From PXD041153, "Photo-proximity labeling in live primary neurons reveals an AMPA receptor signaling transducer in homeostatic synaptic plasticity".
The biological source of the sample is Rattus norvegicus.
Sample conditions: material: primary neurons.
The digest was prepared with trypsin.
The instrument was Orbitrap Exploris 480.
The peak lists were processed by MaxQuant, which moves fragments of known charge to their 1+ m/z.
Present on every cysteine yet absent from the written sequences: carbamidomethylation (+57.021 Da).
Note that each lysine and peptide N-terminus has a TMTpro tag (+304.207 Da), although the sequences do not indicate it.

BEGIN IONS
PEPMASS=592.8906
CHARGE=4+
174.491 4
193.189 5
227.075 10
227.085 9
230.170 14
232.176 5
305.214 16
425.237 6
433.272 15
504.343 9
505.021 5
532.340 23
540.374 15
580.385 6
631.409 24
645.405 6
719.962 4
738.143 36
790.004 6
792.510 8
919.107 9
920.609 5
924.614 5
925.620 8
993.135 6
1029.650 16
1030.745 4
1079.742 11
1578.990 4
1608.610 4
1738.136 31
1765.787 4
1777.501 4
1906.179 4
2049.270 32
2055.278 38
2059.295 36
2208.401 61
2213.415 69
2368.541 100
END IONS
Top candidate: QVVPEKPVKK (prob. 90%)
PTMs: only the fixed ones
Elemental formula: C85[13C]28H194N18[15N]8O26
Calculated monoisotopic mass: 2367.5360 Da
Bonds covered: 4 of 9
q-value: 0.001
Observed mass: 2367.533 Da
Order not shown by the fragments: P4-K6, P7-K10
Peak labels: 2368.541 = precursor; 1738.136 = y7; 631.409 = b3; 532.340 = b2; 305.214 = whole tag; 433.272 = b1; 540.374 = y4^2+; 1079.742 = y4; 919.107 = y8^2+; 504.343 = a2; 645.405 = b6^2+; 425.237 = internal-VVPE